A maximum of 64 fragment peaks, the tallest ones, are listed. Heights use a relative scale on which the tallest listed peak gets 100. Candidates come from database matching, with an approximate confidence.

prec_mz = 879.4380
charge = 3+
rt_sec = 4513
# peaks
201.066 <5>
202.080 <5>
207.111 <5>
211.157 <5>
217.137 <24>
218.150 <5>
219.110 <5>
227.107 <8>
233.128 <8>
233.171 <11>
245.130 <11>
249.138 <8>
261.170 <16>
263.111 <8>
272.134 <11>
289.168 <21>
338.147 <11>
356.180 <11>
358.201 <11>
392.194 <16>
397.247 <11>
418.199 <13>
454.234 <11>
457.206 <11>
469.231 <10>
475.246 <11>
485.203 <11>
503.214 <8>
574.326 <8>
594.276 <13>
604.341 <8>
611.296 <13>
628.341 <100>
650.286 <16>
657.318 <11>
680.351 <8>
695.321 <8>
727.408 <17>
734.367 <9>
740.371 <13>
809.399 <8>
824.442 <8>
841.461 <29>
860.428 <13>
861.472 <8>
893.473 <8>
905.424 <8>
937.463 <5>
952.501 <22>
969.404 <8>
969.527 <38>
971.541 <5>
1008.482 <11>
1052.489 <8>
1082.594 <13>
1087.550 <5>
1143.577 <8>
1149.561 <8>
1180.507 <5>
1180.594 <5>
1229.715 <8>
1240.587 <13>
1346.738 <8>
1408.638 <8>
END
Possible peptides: {"EEPFFPLPEGYTFIQNVPLENR": "fairly high"}
Calculated mass: 2635.2959 Da
Error: -1.4 ppm
Intensity explained: 41%
Observed mass: 2635.292 Da
Order taken from the database: E1-F4, P6-L7, P8-F13, P18-L19, E20-R22
Labelled peaks: y3 418.199; y5 628.341; y6 727.408; y7 841.461; y8 969.527; y9 1082.594; b4 503.214; b5 650.286; b7 860.428; y2-NH3 272.134; y7-NH3 824.442; y8-NH3 952.501; y20-H2O^2 1180.594; b4-H2O 485.203; PLEN internal 454.234

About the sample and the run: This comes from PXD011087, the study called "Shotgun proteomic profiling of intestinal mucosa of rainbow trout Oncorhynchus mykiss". Source organism: Oncorhynchus mykiss. The peptides come from proteins digested with trypsin. Run on TripleTOF 5600.